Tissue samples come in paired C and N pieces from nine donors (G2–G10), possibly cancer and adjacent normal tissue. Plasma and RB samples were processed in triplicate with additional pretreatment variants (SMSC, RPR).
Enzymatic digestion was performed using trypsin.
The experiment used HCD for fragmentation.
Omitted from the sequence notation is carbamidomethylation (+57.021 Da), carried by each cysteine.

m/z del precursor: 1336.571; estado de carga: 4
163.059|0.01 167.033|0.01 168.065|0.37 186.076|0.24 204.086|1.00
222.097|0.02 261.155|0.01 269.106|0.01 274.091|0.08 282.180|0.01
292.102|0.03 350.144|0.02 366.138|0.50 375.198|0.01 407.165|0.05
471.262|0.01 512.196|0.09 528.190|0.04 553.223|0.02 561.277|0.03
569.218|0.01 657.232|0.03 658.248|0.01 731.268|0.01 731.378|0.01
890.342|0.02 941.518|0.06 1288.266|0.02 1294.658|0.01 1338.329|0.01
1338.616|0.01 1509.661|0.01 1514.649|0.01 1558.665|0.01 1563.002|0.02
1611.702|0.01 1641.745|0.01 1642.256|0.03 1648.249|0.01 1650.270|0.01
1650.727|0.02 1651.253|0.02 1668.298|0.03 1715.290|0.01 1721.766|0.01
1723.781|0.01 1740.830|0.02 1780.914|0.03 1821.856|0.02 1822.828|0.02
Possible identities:
- MHYDQSQPPYYN[+2262.8143]VTAMNVPIAVWNGGK (90%)
Share of listed intensity explained: 84%
Bond coverage: 7 of 26
Observed mass: 5342.255 Da
Residues the ladder does not order: M1-H2, Y3-Q7, P8-V18, P19-I20, A21-V22, G25-K27
Identified fragments:
163.059|0.01[n/a] 167.033|0.01[n/a] 168.065|0.37[oxonium HexNAc-2H2O] 186.076|0.24[oxonium HexNAc-H2O] 204.086|1.00[oxonium HexNAc]
222.097|0.02[n/a] 261.155|0.01[y3] 269.106|0.01[b2] 274.091|0.08[oxonium NeuAc-H2O] 282.180|0.01[internal PIA]
292.102|0.03[oxonium NeuAc] 350.144|0.02[n/a] 366.138|0.50[oxonium HexHexNAc] 375.198|0.01[y4] 407.165|0.05[n/a]
471.262|0.01[y9(2+)] 512.196|0.09[oxonium HexHexNAcFuc] 528.190|0.04[oxonium Hex2HexNAc] 553.223|0.02[n/a] 561.277|0.03[y5]
569.218|0.01[n/a] 657.232|0.03[oxonium HexHexNAcNeuAc] 658.248|0.01[n/a] 731.268|0.01[n/a] 731.378|0.01[y7]
890.342|0.02[b7] 941.518|0.06[y9] 1288.266|0.02[n/a] 1294.658|0.01[n/a] 1338.329|0.01[n/a]
1338.616|0.01[n/a] 1509.661|0.01[n/a] 1514.649|0.01[n/a] 1558.665|0.01[n/a] 1563.002|0.02[n/a]
1611.702|0.01[n/a] 1641.745|0.01[n/a] 1642.256|0.03[Y1(2+)] 1648.249|0.01[n/a] 1650.270|0.01[n/a]
1650.727|0.02[n/a] 1651.253|0.02[n/a] 1668.298|0.03[n/a] 1715.290|0.01[Y1+Fuc(2+)] 1721.766|0.01[n/a]
1723.781|0.01[n/a] 1740.830|0.02[n/a] 1780.914|0.03[n/a] 1821.856|0.02[n/a] 1822.828|0.02[n/a]